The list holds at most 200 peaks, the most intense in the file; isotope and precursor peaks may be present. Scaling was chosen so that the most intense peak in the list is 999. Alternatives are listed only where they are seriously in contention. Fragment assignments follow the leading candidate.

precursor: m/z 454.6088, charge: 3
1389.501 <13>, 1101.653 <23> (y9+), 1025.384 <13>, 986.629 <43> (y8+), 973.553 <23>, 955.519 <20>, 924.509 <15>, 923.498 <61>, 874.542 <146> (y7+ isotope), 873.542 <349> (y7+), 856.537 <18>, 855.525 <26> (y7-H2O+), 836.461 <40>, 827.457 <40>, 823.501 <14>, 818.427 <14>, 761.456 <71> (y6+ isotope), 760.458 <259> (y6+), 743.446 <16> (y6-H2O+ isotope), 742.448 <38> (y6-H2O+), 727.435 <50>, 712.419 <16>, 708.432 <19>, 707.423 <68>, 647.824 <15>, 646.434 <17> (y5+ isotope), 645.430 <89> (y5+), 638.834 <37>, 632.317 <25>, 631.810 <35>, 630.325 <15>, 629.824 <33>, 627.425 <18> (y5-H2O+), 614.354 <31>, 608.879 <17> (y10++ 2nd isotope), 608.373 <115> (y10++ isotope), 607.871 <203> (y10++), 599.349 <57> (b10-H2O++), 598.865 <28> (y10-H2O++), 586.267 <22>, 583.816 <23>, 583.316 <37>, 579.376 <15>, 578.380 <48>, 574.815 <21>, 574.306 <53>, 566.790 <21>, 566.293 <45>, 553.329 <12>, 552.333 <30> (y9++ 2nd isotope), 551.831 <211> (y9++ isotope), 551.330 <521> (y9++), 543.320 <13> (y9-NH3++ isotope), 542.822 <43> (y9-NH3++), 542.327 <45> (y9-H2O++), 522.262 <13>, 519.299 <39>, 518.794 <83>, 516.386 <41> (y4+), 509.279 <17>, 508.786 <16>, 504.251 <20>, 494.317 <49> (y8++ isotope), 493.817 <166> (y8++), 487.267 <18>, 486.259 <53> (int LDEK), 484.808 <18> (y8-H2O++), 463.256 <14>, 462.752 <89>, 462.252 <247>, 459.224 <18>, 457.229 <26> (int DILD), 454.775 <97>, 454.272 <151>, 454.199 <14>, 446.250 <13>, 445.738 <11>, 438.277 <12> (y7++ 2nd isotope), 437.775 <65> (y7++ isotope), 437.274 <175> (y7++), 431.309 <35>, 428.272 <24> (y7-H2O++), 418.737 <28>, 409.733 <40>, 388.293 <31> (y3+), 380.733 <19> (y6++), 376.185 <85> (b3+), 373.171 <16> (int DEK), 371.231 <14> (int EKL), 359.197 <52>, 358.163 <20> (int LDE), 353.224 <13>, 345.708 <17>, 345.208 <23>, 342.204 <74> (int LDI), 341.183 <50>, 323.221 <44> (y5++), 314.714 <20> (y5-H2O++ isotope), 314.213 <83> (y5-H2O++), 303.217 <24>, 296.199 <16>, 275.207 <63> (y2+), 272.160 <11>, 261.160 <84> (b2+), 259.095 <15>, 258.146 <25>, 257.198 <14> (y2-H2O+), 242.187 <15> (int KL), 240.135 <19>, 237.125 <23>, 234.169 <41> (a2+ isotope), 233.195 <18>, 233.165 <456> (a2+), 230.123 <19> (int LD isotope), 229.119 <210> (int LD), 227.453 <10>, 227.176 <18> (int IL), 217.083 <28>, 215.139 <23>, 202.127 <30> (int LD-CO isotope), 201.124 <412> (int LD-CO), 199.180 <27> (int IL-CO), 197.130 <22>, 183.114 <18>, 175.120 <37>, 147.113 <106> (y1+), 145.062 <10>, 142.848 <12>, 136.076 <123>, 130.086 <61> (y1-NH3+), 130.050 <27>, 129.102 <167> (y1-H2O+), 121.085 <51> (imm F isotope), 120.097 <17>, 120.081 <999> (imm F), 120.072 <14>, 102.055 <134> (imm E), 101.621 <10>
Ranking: {"FLDILDEKLKK": "99%"}
Molecular formula: C64H108N14O18 | Precursor error: +5.8 ppm | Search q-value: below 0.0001 | Protein's organism: Methanococcus maripaludis | Neutral mass: 1360.805 Da
Likely also present: SGITYEELSEEFKKR (4+, m/z 454.74): b2+ (145.062), y1+ (175.120), b3+ (258.146), y2+ (303.217), y3+ (431.309), y4+ (578.380), y5+ (707.423), y6+ (836.461), y7+ (923.498)

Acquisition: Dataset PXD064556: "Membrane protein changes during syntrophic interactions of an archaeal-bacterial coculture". The study covers Nitratidesulfovibrio vulgaris str. Hildenborough and Methanococcus maripaludis S2. Recorded for this sample: treatment: monoculture; material: whole cells; medium: CCMA medium, anaerobic, 37 °C; time: stationary phase. Protease: trypsin. Peptides were fragmented with HCD and the spectra were recorded on Orbitrap Exploris 480.